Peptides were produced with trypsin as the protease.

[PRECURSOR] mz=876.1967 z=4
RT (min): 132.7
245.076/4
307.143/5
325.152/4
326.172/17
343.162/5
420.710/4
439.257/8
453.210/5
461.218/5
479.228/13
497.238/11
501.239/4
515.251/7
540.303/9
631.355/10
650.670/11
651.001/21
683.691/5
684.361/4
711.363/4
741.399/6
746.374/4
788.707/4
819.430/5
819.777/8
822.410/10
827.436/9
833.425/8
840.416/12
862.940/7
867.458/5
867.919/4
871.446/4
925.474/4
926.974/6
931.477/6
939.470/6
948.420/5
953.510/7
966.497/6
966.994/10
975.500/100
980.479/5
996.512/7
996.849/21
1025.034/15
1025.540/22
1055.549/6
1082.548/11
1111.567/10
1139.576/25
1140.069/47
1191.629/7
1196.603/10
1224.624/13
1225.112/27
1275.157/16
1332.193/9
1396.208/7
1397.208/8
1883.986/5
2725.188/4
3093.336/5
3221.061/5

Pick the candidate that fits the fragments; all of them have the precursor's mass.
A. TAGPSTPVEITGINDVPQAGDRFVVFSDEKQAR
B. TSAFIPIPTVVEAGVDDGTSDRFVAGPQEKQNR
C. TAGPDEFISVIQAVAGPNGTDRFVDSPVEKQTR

A

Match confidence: firm
Fragment annotation: 631.355 [y5] | 746.374 [y6] | 833.425 [y7] | 980.479 [y8] | 741.399 [y12++] | 827.436 [y14++] | 862.940 [y15++] | 926.974 [y16++] | 975.500 [y17++] | 650.670 [y17+++] | 1025.034 [y18++] | 683.691 [y18+++] | 1082.548 [y19++] | 1139.576 [y20++] | 1275.157 [y23++] | 1396.208 [y25++] | 996.512 [y27+++] | 515.251 [b6] | 711.363 [b8] | 840.416 [b9] | 953.510 [b10] | 1111.567 [b12] | 1224.624 [b13] | 966.497 [y17-H2O++] | 966.994 [y17-NH3++] | 497.238 [b6-H2O] | 822.410 [b9-H2O] | 245.076 [internal DE] | 326.172 [internal PVE] | 343.162 [internal IND] | 439.257 [internal PVEI] | 540.303 [internal PVEIT] | 651.001 [y17+++ M+1] | 996.849 [y27+++ M+1] | 1025.540 [y18++ M+1] | 1140.069 [y20++ M+1]